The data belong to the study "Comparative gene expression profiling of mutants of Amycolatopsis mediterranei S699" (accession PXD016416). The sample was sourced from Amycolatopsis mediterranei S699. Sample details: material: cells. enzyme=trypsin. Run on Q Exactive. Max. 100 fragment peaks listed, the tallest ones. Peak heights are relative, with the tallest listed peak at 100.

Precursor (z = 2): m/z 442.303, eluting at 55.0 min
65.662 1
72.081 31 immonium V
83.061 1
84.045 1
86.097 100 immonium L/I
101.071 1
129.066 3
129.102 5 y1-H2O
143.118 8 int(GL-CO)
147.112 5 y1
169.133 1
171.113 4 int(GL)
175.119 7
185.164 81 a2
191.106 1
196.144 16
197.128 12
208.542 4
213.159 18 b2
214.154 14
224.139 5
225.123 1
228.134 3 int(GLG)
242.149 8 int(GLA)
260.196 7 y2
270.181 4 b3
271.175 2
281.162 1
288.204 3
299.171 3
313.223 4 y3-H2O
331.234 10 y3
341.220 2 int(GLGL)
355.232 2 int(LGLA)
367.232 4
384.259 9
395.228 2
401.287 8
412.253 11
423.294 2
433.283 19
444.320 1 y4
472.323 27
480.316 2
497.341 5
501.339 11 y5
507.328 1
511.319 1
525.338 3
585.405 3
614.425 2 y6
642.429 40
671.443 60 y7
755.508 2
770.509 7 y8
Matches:
  LVGLGLALK [99%]
Modifications: none
Chemical formula: C42H78N10O10
Cleavages seen: 8 of 8
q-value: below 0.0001
Organism: Amycolatopsis mediterranei